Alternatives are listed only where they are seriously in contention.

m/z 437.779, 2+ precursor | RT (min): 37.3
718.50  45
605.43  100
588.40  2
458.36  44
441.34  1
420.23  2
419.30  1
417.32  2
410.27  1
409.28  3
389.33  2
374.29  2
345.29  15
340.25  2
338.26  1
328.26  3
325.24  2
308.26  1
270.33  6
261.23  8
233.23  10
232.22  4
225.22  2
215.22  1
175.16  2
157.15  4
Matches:
* GVIFLLGR (0.50)
* GVLFLLGR (0.50)
The I/L forms fit the peaks equally well.
Fragment matches, assuming the first:
718.50  45 = y6
605.43  100 = y5
588.40  2 = y5-NH3
458.36  44 = y4
441.34  1 = n/a
420.23  2 = n/a
419.30  1 = n/a
417.32  2 = b4
410.27  1 = n/a
409.28  3 = y7++
389.33  2 = n/a
374.29  2 = n/a
345.29  15 = y3
340.25  2 = n/a
338.26  1 = n/a
328.26  3 = y3-NH3
325.24  2 = n/a
308.26  1 = n/a
270.33  6 = b3
261.23  8 = n/a
233.23  10 = n/a
232.22  4 = y2
225.22  2 = n/a
215.22  1 = n/a
175.16  2 = y1
157.15  4 = n/a

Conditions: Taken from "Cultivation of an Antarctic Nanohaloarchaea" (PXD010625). Recorded for this sample: run type: fraction series; organism: Candidatus Nanohaloarchaeum antarcticus with Halorubrum lacusprofundi (enrichment co-culture); material: cells (whole cell protein extract); extract: SDS-PAGE gel slice, in-gel trypsin digest; fraction: gel slice below 52 kDa. Enzyme: trypsin. Analysis was carried out on Orbitrap Fusion Lumos. Fragment tolerance: 0.5 m/z.